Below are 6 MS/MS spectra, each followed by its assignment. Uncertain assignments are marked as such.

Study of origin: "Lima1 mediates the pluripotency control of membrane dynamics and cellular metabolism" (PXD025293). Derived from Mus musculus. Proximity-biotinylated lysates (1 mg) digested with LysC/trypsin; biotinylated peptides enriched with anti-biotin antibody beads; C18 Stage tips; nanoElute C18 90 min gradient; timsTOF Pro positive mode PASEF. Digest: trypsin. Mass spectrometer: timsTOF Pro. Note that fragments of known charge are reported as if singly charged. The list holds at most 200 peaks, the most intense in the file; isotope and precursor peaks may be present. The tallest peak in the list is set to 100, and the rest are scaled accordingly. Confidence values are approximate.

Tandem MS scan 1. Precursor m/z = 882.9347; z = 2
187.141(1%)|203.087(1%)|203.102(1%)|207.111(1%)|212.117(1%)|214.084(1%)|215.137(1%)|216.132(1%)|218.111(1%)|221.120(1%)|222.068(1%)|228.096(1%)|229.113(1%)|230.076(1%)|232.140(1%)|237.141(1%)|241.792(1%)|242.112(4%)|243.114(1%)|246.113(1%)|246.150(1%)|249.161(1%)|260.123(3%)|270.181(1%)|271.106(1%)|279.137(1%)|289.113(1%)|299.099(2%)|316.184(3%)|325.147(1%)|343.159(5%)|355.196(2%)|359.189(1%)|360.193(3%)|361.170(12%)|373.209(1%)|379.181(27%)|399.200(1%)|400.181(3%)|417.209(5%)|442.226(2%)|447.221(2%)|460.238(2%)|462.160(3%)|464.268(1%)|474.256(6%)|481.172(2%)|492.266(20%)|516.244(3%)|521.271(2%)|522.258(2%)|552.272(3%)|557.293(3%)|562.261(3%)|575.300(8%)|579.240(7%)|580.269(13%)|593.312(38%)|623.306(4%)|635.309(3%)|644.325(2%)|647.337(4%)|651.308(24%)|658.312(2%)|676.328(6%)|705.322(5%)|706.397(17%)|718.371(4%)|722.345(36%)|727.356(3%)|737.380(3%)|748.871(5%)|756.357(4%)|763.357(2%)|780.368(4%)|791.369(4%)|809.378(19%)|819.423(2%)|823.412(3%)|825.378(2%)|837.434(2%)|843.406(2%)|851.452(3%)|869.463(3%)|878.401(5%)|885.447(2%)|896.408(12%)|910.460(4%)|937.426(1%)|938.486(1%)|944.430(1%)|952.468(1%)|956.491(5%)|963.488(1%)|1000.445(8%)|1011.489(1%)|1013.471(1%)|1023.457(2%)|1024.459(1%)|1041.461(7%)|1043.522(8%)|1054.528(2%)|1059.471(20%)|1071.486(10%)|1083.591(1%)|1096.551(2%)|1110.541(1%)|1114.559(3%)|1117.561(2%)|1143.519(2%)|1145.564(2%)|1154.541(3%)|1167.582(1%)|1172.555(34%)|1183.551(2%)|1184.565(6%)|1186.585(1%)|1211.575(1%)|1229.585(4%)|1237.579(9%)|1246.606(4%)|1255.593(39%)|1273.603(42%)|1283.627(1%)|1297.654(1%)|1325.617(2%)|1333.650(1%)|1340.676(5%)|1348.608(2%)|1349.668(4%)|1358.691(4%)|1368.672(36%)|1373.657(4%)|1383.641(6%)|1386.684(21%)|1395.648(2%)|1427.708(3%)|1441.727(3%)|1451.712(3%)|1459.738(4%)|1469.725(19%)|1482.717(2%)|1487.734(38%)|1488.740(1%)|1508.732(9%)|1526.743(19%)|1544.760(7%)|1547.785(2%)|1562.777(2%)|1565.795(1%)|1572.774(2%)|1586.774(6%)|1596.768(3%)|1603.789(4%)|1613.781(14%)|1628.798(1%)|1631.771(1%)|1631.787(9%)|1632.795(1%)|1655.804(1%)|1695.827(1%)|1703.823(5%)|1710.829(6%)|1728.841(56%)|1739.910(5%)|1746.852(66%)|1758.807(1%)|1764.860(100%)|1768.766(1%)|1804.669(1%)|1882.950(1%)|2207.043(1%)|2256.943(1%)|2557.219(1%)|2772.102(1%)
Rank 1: M[Oxidation]LFVFATSATSTLGM[Oxidation]R
Match probability: 0.60
Alternative assignments: anything else (0.40)
Ions assigned: 242.112 = ATS-H2O internal | 243.114 = ATS-H2O internal iso1 | 260.123 = ATS internal | 359.189 = STLG internal | 361.170 = TSAT internal | 379.181 = y3 | 492.266 = y4 | 575.300 = y5-H2O | 593.312 = y5 | 1023.457 = y10-NH3 | 1024.459 = y10-NH3 iso1 | 1154.541 = b11-H2O | 1172.555 = b11 | 1255.593 = b12-H2O | 1273.603 = b12 | 1340.676 = y13-NH3 | 1368.672 = b13-H2O | 1386.684 = b13 | 1487.734 = y14-NH3 | 1488.740 = y14-NH3 iso1 | 1764.860 = precursor

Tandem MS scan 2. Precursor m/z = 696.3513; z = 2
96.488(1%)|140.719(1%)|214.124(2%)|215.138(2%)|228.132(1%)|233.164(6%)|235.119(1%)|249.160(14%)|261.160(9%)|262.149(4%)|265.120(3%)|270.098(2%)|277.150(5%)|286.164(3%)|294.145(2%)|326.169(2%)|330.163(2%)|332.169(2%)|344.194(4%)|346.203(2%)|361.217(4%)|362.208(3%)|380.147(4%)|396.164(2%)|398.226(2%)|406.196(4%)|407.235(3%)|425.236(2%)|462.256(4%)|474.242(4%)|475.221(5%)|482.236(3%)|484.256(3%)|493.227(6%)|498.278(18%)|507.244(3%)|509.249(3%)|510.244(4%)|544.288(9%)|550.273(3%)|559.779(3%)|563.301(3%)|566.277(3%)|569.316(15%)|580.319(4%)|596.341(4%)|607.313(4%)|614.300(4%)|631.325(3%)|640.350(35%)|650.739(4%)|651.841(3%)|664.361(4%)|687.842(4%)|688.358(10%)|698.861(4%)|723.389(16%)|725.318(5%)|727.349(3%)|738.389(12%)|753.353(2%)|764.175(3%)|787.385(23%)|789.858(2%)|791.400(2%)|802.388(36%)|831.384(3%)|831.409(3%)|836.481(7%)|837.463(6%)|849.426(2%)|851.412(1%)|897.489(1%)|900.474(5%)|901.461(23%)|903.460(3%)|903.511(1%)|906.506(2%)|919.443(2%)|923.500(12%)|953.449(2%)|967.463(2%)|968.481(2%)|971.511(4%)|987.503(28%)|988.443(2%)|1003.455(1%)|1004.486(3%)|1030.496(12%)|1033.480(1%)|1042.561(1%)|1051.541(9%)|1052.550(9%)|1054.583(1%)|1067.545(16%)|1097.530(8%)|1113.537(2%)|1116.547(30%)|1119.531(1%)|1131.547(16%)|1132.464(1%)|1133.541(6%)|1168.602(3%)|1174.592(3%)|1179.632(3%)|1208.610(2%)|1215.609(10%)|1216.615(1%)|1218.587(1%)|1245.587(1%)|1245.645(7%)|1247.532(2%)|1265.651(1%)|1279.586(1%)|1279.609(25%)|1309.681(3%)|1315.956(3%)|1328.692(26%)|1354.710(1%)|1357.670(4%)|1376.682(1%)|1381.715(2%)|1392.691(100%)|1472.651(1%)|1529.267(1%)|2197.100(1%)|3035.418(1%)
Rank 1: FLTEVGNSHIM[Oxidation]K
Match probability: 0.99
Alternative assignments: none found
Mods: oxidation on M11
Calculated monoisotopic mass: 1390.6915 Da
Intensity explained: 23%
From protein: Dual E2 ubiquitin-conjugating enzyme/E3 ubiquitin-protein ligase BIRC6 (Birc6, O88738)
Location: 3712-3723
Order taken from the database: F1-L2, G6-N7
Ions assigned: 233.164 = a2 | 261.160 = b2 | 294.145 = y2 | 344.194 = b3-H2O | 362.208 = b3 | 407.235 = y3 | 507.244 = y9-NH3++ | 544.288 = y4 | 566.277 = y10++ | 614.300 = y5-NH3 | 631.325 = y5 | 687.842 = precursor-NH3++ | 727.349 = y6-H2O | 738.389 = y7-CH4SO | 802.388 = y7 | 831.384 = b8-NH3 | 837.463 = y8-CH4SO | 901.461 = y8 | 967.463 = b9-H2O | 1030.496 = y9 | 1067.545 = y10-CH4SO | 1113.537 = y10-H2O | 1131.547 = y10 | 1245.587 = b11

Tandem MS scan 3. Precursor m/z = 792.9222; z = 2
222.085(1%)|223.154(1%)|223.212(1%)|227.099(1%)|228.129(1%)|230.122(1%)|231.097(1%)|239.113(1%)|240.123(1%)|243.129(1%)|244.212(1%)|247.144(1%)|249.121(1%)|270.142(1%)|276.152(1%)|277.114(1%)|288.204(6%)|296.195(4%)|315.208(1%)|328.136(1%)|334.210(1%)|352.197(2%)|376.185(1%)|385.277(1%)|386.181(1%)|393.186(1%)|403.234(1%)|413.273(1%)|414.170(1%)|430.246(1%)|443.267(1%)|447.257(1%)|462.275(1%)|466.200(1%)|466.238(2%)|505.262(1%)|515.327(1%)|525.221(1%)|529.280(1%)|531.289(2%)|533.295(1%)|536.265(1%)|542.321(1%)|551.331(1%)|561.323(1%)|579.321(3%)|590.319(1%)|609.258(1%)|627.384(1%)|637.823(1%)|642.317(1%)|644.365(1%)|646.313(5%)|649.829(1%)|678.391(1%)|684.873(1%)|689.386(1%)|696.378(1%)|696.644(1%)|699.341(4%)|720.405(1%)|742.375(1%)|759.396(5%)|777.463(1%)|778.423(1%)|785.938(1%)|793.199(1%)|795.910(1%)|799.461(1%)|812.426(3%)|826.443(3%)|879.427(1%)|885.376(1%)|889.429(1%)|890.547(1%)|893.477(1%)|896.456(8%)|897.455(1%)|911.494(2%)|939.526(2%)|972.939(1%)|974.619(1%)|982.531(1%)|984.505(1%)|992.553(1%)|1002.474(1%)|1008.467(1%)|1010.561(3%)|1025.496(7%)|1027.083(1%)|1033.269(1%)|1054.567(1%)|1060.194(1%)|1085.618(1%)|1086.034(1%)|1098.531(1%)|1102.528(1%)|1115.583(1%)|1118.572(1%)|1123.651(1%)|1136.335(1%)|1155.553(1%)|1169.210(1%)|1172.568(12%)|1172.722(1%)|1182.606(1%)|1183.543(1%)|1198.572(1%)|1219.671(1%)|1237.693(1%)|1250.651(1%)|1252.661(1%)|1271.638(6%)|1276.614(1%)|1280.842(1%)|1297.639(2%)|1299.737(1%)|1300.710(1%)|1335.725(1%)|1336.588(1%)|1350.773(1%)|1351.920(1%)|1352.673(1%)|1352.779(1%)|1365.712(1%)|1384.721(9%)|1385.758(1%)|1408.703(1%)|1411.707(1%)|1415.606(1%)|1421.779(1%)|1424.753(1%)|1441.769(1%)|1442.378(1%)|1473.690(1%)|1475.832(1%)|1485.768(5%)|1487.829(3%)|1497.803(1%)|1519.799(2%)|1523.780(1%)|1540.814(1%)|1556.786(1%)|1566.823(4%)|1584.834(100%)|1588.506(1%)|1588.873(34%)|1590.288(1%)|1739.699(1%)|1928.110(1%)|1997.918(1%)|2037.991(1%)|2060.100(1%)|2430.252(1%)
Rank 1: VTLVFEHIDQDLR
Match probability: 0.99
Alternative assignments: none found
Mods: none
Calculated monoisotopic mass: 1583.8308 Da
Intensity explained: 62%
From protein: Cyclin-dependent kinase 4 (Cdk4, P30285)
Location: 89-101
Order taken from the database: L12-R13
Ions assigned: 288.204 = y2 | 296.195 = b3-H2O | 376.185 = VFE internal | 385.277 = a4 | 403.234 = y3 | 413.273 = b4 | 531.289 = y4 | 646.313 = y5 | 689.386 = b6 | 742.375 = y6-NH3 | 759.396 = y6 | 826.443 = b7 | 879.427 = y7-NH3 | 896.456 = y7 | 897.455 = y7 iso1 | 939.526 = b8 | 1008.467 = y8-NH3 | 1025.496 = y8 | 1054.567 = b9 | 1155.553 = y9-NH3 | 1172.568 = y9 | 1182.606 = b10 | 1271.638 = y10 | 1297.639 = b11 | 1384.721 = y11 | 1485.768 = y12 | 1584.834 = precursor

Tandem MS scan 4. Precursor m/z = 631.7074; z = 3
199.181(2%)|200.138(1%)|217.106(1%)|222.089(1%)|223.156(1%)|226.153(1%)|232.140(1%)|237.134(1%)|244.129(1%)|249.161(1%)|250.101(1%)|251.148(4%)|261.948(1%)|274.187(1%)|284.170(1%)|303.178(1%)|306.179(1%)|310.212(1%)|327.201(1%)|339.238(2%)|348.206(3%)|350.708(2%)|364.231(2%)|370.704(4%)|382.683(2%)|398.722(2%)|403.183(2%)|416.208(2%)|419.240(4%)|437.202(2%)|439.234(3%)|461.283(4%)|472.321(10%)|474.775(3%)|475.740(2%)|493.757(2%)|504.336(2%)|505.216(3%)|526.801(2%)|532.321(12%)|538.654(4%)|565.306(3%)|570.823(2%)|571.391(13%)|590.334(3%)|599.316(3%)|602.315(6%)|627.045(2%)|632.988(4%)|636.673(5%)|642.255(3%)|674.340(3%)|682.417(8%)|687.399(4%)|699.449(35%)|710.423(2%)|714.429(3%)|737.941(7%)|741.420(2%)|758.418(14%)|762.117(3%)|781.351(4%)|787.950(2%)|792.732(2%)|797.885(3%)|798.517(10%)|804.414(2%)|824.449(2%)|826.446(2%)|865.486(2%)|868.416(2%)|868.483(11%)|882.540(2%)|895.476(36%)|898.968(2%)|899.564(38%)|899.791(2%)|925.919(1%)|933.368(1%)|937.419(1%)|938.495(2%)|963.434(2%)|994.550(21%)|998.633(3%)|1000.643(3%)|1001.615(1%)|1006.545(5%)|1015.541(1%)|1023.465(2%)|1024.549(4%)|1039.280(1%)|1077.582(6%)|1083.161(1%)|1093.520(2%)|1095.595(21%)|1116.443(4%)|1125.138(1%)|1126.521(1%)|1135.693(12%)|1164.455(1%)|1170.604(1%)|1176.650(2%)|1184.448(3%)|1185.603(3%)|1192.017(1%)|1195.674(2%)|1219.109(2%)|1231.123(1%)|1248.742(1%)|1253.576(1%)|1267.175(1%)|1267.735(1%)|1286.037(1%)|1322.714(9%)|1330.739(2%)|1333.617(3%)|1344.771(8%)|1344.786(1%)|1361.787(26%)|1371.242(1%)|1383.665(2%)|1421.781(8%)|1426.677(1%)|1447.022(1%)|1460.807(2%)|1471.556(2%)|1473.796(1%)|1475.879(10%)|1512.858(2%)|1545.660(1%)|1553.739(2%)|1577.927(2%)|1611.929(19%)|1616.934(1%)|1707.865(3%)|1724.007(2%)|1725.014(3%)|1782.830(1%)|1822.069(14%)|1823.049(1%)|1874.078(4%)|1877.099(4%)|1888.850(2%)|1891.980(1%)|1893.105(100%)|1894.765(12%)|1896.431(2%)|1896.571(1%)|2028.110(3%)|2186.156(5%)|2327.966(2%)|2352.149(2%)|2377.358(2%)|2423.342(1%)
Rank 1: APIHLPEHVTVQVVVVR
Match probability: 0.99
Alternative assignments: none found
Mods: none
Calculated monoisotopic mass: 1892.0996 Da
Intensity explained: 64%
From protein: Beta-parvin (Parvb, Q9ES46)
Location: 196-212
Order taken from the database: P6-E7, V16-R17
Ions assigned: 223.156 = IH-CO internal | 237.134 = HV internal | 251.148 = IH internal | 274.187 = y2 | 327.201 = VQV internal | 364.231 = IHL internal | 370.704 = b7-H2O++ | 419.240 = b4 | 439.234 = b8-H2O++ | 461.283 = PIHL internal | 472.321 = y4 | 532.321 = b5 | 571.391 = y5 | 682.417 = y6-NH3 | 699.449 = y6 | 737.941 = y13++ | 758.418 = b7 | 798.517 = y7 | 882.540 = y8-NH3 | 895.476 = b8 | 899.564 = y8 | 994.550 = b9 | 998.633 = y9 | 1077.582 = b10-H2O | 1095.595 = b10 | 1135.693 = y10 | 1176.650 = b11-H2O | 1322.714 = b12 | 1344.771 = y12-NH3 | 1361.787 = y12 | 1421.781 = b13 | 1611.929 = y14 | 1725.014 = y15 | 1822.069 = y16 | 1893.105 = precursor

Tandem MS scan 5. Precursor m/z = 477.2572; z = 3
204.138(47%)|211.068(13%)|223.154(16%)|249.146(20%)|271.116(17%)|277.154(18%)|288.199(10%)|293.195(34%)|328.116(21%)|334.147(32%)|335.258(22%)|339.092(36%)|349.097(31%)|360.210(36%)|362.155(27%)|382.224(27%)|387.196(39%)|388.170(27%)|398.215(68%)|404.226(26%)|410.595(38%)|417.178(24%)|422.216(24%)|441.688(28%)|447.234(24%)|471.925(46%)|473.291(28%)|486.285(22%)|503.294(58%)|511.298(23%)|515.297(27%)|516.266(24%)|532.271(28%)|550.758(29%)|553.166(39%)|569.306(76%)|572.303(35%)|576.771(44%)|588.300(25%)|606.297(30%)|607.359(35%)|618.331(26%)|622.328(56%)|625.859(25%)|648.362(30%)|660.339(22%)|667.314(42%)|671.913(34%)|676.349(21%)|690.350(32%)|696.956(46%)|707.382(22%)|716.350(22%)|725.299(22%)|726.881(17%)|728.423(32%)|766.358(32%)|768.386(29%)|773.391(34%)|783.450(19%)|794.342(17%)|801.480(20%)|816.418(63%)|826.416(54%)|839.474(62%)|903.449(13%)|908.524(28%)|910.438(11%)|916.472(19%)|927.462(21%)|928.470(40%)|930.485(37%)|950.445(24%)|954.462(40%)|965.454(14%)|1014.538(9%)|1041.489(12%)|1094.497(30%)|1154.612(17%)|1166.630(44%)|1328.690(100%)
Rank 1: KFQVTWELHNK
Match probability: 0.99
Alternative assignments: none found
Mods: none
Calculated monoisotopic mass: 1428.7514 Da
Intensity explained: 16%
From protein: Protein FAM193A (Fam193a, Q8CGI1)
Location: 62-72
Order taken from the database: K1-Q3, W6-E7, H9-K11
Ions assigned: 387.196 = b3-NH3 | 398.215 = y3 | 404.226 = b3 | 503.294 = b4 | 511.298 = y4 | 622.328 = y5-H2O | 773.391 = b6-NH3 | 826.416 = y6 | 910.438 = y7-NH3 | 927.462 = y7 | 1014.538 = b8-H2O

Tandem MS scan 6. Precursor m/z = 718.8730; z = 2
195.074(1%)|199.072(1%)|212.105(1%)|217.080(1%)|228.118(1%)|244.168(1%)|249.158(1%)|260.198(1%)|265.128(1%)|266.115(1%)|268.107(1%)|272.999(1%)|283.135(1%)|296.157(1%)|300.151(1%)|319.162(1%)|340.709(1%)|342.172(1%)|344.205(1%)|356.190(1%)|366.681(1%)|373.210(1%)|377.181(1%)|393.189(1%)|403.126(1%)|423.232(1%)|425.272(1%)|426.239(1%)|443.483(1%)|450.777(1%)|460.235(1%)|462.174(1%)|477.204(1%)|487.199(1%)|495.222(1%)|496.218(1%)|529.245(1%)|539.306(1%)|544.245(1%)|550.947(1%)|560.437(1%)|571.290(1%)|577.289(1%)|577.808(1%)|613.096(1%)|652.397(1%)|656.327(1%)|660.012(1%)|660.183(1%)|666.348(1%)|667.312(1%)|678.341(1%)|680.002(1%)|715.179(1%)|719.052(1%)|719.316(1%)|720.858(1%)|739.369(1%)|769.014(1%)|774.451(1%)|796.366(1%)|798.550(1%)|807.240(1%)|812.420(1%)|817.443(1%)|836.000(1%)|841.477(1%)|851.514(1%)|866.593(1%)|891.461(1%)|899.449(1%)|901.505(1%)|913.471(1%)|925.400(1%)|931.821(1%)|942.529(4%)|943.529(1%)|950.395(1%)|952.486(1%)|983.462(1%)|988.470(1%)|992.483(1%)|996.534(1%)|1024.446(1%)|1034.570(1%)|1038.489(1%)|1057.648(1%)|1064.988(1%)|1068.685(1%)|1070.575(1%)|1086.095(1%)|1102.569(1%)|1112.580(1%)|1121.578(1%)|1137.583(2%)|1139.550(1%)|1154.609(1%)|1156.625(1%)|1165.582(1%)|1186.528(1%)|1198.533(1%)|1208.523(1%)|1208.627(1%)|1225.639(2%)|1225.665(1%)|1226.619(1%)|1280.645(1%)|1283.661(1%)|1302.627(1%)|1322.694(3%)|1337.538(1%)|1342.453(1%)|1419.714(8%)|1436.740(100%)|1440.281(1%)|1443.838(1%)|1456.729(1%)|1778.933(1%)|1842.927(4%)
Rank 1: NPAPDLC[Carbamidomethyl]IQRPR
Match probability: 0.90
Alternative assignments: none found
Mods: carbamidomethylation on C7
Calculated monoisotopic mass: 1435.7354 Da
Intensity explained: 72%
From protein: L-threonine 3-dehydrogenase, mitochondrial (Tdh, Q8K3F7)
Location: 181-192
Order taken from the database: P4-D5, L6-R10, P11-R12
Ions assigned: 195.074 = b2-NH3 | 212.105 = b2 | 265.128 = b3-H2O | 266.115 = b3-NH3 | 477.204 = b5-H2O | 495.222 = b5 | 539.306 = y4-NH3 | 577.808 = y9++ | 812.420 = y6-NH3 | 942.529 = y7 | 943.529 = y7 iso1 | 1137.583 = y9-NH3 | 1154.609 = y9 | 1165.582 = b10 | 1208.627 = y10-NH3 | 1225.639 = y10 | 1322.694 = y11 | 1436.740 = precursor